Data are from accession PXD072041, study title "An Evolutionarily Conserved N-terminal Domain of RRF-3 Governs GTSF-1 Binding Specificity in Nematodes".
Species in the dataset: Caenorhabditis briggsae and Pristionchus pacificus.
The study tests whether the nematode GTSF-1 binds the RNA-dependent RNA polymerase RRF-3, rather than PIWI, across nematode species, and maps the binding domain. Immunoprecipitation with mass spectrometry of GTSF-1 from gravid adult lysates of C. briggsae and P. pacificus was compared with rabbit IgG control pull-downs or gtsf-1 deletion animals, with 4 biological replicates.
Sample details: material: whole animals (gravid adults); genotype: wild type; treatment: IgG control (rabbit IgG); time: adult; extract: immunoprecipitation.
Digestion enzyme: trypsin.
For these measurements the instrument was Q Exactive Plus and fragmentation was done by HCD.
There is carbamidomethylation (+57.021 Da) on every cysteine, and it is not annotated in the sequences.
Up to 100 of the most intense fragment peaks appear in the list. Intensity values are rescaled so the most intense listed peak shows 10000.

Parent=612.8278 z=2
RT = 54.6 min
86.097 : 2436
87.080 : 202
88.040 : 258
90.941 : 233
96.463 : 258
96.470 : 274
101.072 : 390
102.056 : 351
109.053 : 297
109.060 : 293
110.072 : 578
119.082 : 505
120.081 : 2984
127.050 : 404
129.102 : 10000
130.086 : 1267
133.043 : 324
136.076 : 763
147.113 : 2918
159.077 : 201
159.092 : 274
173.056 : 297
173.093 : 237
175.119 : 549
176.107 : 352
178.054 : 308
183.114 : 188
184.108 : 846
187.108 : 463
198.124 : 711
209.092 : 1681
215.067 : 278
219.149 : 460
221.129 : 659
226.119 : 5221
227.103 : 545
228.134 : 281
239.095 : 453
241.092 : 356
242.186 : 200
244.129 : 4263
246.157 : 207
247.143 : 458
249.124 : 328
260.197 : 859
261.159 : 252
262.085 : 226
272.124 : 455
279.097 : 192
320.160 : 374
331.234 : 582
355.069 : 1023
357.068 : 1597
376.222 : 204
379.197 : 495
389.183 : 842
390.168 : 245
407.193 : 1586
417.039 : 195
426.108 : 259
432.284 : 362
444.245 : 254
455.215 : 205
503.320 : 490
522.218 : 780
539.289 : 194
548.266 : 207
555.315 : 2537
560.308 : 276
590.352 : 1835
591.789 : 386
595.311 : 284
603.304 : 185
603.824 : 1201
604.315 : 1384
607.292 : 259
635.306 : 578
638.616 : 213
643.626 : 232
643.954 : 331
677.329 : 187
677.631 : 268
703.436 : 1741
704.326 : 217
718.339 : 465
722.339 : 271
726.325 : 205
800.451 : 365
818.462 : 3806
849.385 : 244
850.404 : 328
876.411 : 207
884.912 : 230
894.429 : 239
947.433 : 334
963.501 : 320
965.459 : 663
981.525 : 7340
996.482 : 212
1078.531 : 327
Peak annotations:
129.102,y1-H2O
981.525,y9
226.119,b2-H2O
244.129,b2
818.462,y8
147.113,y1
555.315,y10²⁺
86.097,imm L/I
590.352,y6
703.436,y7
407.193,b3
604.315,prec-NH3²⁺
130.086,y1-NH3
603.824,prec-H2O²⁺
260.197,y2
389.183,b3-H2O
522.218,b4
136.076,imm Y
965.459,b9
331.234,y3
635.306,b5
227.103,b2-NH3
379.197,a3
503.320,y5
800.451,y8-H2O
432.284,y4
722.339,b6
88.040,a1
390.168,b3-NH3
894.429,b8
173.093,int. AT
704.326,b6-H2O
876.411,b8-H2O
159.077,int. SA
242.186,y2-H2O
279.097,int. YD
Match: DKYDLSATALK (confidence 0.99)
Mods: none
Molecular formula: C54H89N13O19
Calculated mass: 1223.6398 Da
Precursor mass error: +1.0 ppm
Intensity explained: 68%
Backbone bonds with an ion: 10 of 10
Measured neutral mass: 1223.641 Da
Stretches of unproven order: none